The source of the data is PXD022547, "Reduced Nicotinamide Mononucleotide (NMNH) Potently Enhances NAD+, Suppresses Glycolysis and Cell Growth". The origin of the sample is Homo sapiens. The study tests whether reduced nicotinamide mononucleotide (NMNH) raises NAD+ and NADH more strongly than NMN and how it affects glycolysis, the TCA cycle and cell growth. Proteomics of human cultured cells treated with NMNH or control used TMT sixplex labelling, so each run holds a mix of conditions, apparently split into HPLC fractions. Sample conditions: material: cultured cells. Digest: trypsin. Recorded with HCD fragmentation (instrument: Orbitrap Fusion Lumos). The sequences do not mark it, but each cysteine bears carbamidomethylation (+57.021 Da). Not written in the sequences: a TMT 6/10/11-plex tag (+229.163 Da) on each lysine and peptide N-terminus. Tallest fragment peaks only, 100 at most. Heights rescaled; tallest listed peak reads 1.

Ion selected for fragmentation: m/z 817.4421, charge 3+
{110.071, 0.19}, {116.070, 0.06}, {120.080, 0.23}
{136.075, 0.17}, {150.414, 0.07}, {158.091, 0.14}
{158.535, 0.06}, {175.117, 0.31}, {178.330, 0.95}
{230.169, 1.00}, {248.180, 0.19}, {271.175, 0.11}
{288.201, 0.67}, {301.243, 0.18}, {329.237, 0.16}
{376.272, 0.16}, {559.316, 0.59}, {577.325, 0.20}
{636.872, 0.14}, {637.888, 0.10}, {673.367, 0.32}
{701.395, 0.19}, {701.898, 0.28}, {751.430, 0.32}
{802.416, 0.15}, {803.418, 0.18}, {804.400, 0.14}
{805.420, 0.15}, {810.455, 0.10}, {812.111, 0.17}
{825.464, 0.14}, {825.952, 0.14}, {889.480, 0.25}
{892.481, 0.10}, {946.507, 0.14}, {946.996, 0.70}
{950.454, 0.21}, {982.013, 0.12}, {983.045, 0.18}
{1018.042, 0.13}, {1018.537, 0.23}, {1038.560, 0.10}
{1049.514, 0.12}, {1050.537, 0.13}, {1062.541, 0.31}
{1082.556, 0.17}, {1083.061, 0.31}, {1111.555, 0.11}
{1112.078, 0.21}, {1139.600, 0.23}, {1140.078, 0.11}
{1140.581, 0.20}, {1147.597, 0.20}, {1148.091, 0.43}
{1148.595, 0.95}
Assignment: VTQDELKEVFEDAAEIR 99%
Monoisotopic mass: 2449.3106 Da
Error: -2.5 ppm
Share of listed intensity explained: 44%
Cleavages seen: 11 of 16
Protein match: Nucleolin (NCL, P19338)
Organism: Homo sapiens
Residues whose order the peaks leave open: T2-Q3, L6-K7, F10-D12, A14-E15
Explained peaks: F immonium at 120.080, y1-NH3 at 158.091, y1 at 175.117, intact tag at 230.169, y2-NH3 at 271.175, y2 at 288.201, a1 at 301.243, b1 at 329.237, y5 at 559.316, b7++ at 636.872, b4 at 673.367, b8++ at 701.395, b8++ M+1 at 701.898, b5 at 802.416, y13++ at 889.480, b12++ at 946.507, y14++ at 946.996, y8 at 950.454, b13++ at 982.013, y9 at 1049.514